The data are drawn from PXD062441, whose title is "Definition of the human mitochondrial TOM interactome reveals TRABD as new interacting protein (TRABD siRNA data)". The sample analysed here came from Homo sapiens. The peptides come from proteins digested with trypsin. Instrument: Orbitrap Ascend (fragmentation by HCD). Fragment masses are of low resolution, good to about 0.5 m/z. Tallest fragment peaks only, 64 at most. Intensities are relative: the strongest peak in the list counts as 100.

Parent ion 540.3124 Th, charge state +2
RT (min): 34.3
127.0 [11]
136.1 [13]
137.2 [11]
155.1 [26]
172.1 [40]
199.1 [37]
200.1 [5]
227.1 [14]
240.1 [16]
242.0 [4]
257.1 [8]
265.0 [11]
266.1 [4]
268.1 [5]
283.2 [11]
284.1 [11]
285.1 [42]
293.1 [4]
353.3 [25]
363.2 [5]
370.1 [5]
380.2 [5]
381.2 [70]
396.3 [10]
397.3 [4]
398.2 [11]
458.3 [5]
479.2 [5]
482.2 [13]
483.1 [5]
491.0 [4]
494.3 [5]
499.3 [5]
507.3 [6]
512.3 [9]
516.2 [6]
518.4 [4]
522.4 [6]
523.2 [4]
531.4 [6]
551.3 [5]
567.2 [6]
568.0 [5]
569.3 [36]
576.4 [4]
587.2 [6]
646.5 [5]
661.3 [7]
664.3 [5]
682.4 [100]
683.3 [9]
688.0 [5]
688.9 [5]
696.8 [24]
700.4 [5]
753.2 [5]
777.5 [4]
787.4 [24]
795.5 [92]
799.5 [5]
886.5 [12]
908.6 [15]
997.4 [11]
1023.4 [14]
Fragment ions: 155.1 = y1 +K(+8.01), 381.2 = y3 +PE, 482.2 = y4 +T, 569.3 = y5 +S, 682.4 = y6 +I, 795.5 = y7 +I, 908.6 = y8 +I, 512.3 = y9++ +N, 172.1 = b2 +GN, 285.1 = b3 +I, 398.2 = b4 +I, 363.2 = y3-H2O, 551.3 = y5-H2O, 664.3 = y6-H2O, 777.5 = y7-H2O, 268.1 = b3-NH3, 380.2 = b4-H2O, 494.3 = b5-NH3, 257.1 = a3, 531.4 = p-H2O++, 483.1 = y4 iso1, 683.3 = y6 iso1
Best match: GNIIISTPEK(+8.01)
ID confidence: almost certain
Calculated monoisotopic mass: 1078.6114 Da | Error: -1.0 ppm | Share of listed intensity explained: 57% | Cleavages seen: 8 of 9 | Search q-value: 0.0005 | Protein match: U5 small nuclear ribonucleoprotein 200 kDa helicase (SNRNP200, O75643) | Protein positions: 1422-1431 | Species: Homo sapiens